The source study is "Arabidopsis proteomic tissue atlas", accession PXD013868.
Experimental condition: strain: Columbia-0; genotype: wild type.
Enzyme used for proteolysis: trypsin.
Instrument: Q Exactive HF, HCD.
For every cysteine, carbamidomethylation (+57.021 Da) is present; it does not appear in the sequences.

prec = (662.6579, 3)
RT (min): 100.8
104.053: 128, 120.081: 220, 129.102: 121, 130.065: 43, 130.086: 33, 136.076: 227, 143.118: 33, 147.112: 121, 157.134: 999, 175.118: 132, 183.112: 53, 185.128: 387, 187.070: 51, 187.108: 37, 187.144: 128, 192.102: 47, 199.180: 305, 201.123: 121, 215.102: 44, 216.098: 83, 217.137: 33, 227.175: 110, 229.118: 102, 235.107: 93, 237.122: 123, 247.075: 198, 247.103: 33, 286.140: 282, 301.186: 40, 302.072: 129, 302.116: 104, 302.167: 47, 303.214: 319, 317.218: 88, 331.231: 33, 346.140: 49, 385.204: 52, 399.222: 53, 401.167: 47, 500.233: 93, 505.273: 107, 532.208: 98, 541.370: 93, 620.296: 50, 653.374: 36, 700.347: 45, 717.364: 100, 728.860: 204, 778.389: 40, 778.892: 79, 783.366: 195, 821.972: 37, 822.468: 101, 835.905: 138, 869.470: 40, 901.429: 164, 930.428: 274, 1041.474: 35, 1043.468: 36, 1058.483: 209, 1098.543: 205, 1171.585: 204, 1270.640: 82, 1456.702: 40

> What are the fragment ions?
175.118 y1, 303.214 y2, 505.273 y4, 620.296 y5, 783.366 y6, 930.428 y7, 1058.483 y8, 1171.585 y9, 1270.640 y10, 700.347 y11^2+, 1456.702 y12, 728.860 y12^2+, 778.389 y13^2+, 835.905 y14^2+, 901.429 y15^2+, 185.128 b2, 1041.474 y8-17, 157.134 a2, 187.070 internal GE, 187.108 internal DV-28, 201.123 internal EV-28, 215.102 internal DV, 229.118 internal EV, 247.075 internal MD, 286.140 internal VGE, 346.140 internal MDV, 399.222 internal GEVL, 401.167 internal DVGE, 104.053 immonium M, 120.081 immonium F, 136.076 immonium Y

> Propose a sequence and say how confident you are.
AIMDVGEVLQFYDSDKR
Certainty: almost certain

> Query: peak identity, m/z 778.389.
m/z 778.389 represents y13^2+, namely the last 13 residues (VGEVLQFYDSDKR), charge 2+.

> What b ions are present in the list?
b2.

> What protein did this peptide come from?
Protein BONZAI 1 (BON1, Q941L3), residues 376 to 392; the same sequence is also encoded elsewhere (other genes: 5).